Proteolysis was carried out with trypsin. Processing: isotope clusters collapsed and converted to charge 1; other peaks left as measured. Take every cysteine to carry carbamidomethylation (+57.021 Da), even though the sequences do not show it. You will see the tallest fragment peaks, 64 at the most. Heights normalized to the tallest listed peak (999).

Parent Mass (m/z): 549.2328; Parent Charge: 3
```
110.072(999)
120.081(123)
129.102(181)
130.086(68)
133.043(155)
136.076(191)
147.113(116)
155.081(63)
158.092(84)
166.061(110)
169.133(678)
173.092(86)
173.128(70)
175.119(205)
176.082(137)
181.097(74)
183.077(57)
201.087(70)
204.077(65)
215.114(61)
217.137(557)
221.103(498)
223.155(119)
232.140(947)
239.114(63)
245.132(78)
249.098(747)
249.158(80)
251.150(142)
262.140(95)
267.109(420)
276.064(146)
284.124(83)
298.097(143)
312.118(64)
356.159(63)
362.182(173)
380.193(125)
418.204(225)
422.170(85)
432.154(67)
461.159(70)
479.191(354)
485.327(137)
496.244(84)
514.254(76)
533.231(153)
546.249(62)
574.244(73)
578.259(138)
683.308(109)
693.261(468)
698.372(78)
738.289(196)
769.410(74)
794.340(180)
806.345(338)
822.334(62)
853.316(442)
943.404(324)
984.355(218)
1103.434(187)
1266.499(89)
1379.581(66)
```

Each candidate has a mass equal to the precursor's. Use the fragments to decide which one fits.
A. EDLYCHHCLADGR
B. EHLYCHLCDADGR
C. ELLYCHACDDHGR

B = EHLYCHLCDADGR.

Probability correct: 0.99
Annotation:
175.119  y1
232.140  y2
418.204  y4
533.231  y5
693.261  y6
806.345  y7
943.404  y8
1103.434  y9
1266.499  y10
1379.581  y11
267.109  b2
380.193  b3
158.092  y1-NH3
215.114  y2-NH3
249.098  b2-H2O
362.182  b3-H2O
822.334  b6-H2O
239.114  a2
223.155  internal HL-CO
251.150  internal HL
276.064  internal CD
298.097  internal CH
461.159  internal YCH
574.244  internal HLYC
110.072  immonium H
133.043  immonium C(cam)
136.076  immonium Y